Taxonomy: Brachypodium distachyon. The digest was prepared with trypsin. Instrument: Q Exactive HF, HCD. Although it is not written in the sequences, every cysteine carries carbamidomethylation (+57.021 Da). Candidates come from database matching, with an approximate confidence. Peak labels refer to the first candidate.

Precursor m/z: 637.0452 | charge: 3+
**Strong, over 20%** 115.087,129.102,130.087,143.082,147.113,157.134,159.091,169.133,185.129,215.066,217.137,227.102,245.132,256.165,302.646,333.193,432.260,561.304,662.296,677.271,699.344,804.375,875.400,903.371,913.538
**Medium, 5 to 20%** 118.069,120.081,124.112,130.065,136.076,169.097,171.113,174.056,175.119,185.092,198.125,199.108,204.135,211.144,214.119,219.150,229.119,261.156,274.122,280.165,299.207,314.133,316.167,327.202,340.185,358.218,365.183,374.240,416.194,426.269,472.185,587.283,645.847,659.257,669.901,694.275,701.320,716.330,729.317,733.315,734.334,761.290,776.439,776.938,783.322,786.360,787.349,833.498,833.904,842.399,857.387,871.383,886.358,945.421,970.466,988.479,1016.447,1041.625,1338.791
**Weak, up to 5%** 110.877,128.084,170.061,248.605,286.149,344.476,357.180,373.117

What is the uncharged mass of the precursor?
Mass (neutral) 1908.114 Da, computed as (m/z − 1.00728) × 3.

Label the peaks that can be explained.
129.102 y1-H2O, 130.087 y1-NH3, 147.113 y1, 204.135 y2, 217.137 a2, 245.132 b2, 261.156 y3, 358.218 b3, 374.240 y4, 669.901 y13²⁺, 913.538 y9, 1041.625 y10, 1338.791 y13

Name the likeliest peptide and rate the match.
IMIAAAPTVKPVTLELGGK
Match probability: 0.99

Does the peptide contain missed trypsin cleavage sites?
Missed sites: 0.